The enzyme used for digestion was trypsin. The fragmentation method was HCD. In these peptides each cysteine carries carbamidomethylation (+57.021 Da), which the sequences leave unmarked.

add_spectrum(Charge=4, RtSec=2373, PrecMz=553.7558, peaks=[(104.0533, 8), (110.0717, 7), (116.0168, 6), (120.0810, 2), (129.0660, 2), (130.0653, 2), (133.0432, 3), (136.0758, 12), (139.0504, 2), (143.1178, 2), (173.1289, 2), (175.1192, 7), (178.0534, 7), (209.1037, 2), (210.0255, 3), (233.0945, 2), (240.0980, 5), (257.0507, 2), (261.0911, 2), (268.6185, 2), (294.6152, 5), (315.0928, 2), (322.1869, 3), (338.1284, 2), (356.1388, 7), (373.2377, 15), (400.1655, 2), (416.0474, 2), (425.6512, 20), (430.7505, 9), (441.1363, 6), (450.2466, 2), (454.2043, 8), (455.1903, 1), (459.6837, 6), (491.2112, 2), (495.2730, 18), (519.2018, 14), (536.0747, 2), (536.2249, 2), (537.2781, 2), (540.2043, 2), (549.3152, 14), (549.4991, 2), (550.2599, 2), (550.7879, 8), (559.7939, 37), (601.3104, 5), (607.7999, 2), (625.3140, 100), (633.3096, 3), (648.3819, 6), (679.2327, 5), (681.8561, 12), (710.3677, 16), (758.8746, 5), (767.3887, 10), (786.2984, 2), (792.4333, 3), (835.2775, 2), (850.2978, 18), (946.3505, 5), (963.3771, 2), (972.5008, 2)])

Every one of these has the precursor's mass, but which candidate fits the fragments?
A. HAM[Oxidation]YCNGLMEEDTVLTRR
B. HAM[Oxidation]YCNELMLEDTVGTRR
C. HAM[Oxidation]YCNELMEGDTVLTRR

Candidate A. Count of matched b and y ions: 16 for A, 7 for B and 9 for C.

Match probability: 99%
What each peak is: y1 +R at 175.1192, y6++ at 373.2377, y7++ +D at 430.7505, y8++ +E at 495.2730, y9++ +E at 559.7939, y10++ +M at 625.3140, y11++ +L at 681.8561, y12++ +G at 710.3677, y13++ +N at 767.3887, b2 +HA at 209.1037, b3 +M[Oxidation] at 356.1388, b4 +Y at 519.2018, b5 +C at 679.2327, b7 +NG at 850.2978, b7++ at 425.6512, b8 +L at 963.3771, y9-H2O++ at 550.7879, y13-NH3++ at 758.8746, b3-H2O at 338.1284, b7-CH4SO at 786.2984, b8-NH3 at 946.3505, a4 at 491.2112, p-NH3++++ at 549.4991, internal ME-CO at 233.0945, internal ME at 261.0911, imm M at 104.0533, imm H at 110.0717, imm C(cam) at 133.0432, imm Y at 136.0758